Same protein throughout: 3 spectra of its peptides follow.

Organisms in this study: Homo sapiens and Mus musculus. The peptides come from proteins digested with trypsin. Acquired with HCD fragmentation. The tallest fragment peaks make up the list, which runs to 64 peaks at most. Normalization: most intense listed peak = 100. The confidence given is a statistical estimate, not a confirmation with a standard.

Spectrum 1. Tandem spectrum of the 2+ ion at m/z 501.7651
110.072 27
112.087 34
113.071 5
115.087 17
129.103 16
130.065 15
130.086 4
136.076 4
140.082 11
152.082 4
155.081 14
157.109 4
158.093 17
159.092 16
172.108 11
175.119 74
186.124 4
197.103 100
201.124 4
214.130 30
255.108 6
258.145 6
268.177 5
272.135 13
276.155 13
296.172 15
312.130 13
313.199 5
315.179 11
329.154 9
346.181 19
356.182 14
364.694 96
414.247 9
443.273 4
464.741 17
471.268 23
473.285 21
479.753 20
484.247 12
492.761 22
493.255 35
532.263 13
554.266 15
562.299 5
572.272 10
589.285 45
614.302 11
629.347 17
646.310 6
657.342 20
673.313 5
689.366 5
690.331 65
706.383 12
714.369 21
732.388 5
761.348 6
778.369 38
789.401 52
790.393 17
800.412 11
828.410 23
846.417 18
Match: GRVTGWGNR, 0.99
Explained peaks:
110.072 27 n/a
112.087 34 immonium R-NH3
113.071 5 n/a
115.087 17 n/a
129.103 16 n/a
130.065 15 n/a
130.086 4 n/a
136.076 4 n/a
140.082 11 n/a
152.082 4 n/a
155.081 14 n/a
157.109 4 y1-H2O
158.093 17 y1-NH3
159.092 16 immonium W
172.108 11 n/a
175.119 74 y1
186.124 4 n/a
197.103 100 b2-NH3
201.124 4 internal-VT
214.130 30 b2
255.108 6 n/a
258.145 6 internal-VTG
268.177 5 n/a
272.135 13 y2-NH3
276.155 13 n/a
296.172 15 b3-NH3
312.130 13 n/a
313.199 5 b3
315.179 11 n/a
329.154 9 y3-NH3
346.181 19 y3
356.182 14 n/a
364.694 96 n/a
414.247 9 b4
443.273 4 a5
464.741 17 y8-NH3 2+
471.268 23 b5
473.285 21 n/a
479.753 20 n/a
484.247 12 n/a
492.761 22 p-H2O 2+
493.255 35 p-NH3 2+
532.263 13 y4
554.266 15 n/a
562.299 5 n/a
572.272 10 n/a
589.285 45 y5
614.302 11 n/a
629.347 17 n/a
646.310 6 n/a
657.342 20 b6
673.313 5 n/a
689.366 5 n/a
690.331 65 y6
706.383 12 n/a
714.369 21 b7
732.388 5 n/a
761.348 6 n/a
778.369 38 n/a
789.401 52 y7
790.393 17 n/a
800.412 11 a8
828.410 23 b8
846.417 18 n/a

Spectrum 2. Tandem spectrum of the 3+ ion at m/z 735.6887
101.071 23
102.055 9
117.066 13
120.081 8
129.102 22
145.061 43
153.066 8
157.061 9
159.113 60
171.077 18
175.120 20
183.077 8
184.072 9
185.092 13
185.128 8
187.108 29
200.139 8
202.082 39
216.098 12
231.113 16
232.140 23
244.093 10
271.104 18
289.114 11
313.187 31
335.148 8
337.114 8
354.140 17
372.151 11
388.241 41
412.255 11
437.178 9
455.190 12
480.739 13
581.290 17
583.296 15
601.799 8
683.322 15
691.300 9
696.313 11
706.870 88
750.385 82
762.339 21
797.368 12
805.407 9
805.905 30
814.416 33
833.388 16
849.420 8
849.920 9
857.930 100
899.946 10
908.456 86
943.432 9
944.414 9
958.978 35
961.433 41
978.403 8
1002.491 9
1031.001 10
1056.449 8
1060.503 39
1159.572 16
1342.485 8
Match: SGGSTTSQSPLLETC[Carbamidomethyl]VPDRGR, 0.99
Explained peaks:
101.071 23 immonium Q
102.055 9 immonium E
117.066 13 a2
120.081 8 n/a
129.102 22 n/a
145.061 43 b2
153.066 8 n/a
157.061 9 n/a
159.113 60 n/a
171.077 18 n/a
175.120 20 y1
183.077 8 n/a
184.072 9 b3-H2O
185.092 13 internal-SP
185.128 8 n/a
187.108 29 n/a
200.139 8 n/a
202.082 39 b3
216.098 12 internal-SQ
231.113 16 n/a
232.140 23 y2
244.093 10 n/a
271.104 18 b4-H2O
289.114 11 b4
313.187 31 n/a
335.148 8 n/a
337.114 8 n/a
354.140 17 n/a
372.151 11 b5-H2O
388.241 41 y3
412.255 11 n/a
437.178 9 n/a
455.190 12 n/a
480.739 13 y8 2+
581.290 17 n/a
583.296 15 y5-NH3
601.799 8 y10 2+
683.322 15 n/a
691.300 9 n/a
696.313 11 n/a
706.870 88 y12 2+
750.385 82 y13 2+
762.339 21 n/a
797.368 12 n/a
805.407 9 y14-H2O 2+
805.905 30 y14-NH3 2+
814.416 33 y14 2+
833.388 16 n/a
849.420 8 y15-NH3 2+
849.920 9 y15-NH3 2+ 13C
857.930 100 y15 2+
899.946 10 y16-NH3 2+
908.456 86 y16 2+
943.432 9 y8-NH3
944.414 9 n/a
958.978 35 y17 2+
961.433 41 n/a
978.403 8 n/a
1002.491 9 y18 2+
1031.001 10 y19 2+
1056.449 8 n/a
1060.503 39 n/a
1159.572 16 n/a
1342.485 8 n/a

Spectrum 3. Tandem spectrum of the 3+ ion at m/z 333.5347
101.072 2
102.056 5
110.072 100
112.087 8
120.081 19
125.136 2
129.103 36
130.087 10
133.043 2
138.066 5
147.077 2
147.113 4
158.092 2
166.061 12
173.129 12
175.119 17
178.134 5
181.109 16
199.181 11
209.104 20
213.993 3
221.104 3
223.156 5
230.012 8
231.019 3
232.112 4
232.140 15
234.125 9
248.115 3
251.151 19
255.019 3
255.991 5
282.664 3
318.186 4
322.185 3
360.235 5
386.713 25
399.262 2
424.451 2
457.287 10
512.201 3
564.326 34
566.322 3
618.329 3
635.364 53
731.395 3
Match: LLHAGFKGR, 0.99
Explained peaks:
101.072 2 n/a
102.056 5 n/a
110.072 100 immonium H
112.087 8 immonium R-NH3
120.081 19 immonium F
125.136 2 n/a
129.103 36 n/a
130.087 10 n/a
133.043 2 n/a
138.066 5 n/a
147.077 2 n/a
147.113 4 n/a
158.092 2 y1-NH3
166.061 12 n/a
173.129 12 n/a
175.119 17 y1
178.134 5 n/a
181.109 16 internal-HA-CO
199.181 11 a2
209.104 20 internal-HA
213.993 3 n/a
221.104 3 n/a
223.156 5 internal-LH-CO
230.012 8 n/a
231.019 3 n/a
232.112 4 n/a
232.140 15 y2
234.125 9 n/a
248.115 3 n/a
251.151 19 internal-LH
255.019 3 n/a
255.991 5 n/a
282.664 3 y5 2+
318.186 4 y6 2+
322.185 3 internal-LHA
360.235 5 y3
386.713 25 y7 2+
399.262 2 n/a
424.451 2 n/a
457.287 10 n/a
512.201 3 n/a
564.326 34 y5
566.322 3 n/a
618.329 3 y6-NH3
635.364 53 y6
731.395 3 n/a

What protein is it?
Prothrombin (F2, P00735, Bos taurus).

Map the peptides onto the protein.
SGGSTTSQSPLLETCVPDRGR (200-220), LLHAGFKGR (495-503), GRVTGWGNR (502-510).

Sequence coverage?
37 out of 625 residues (6%).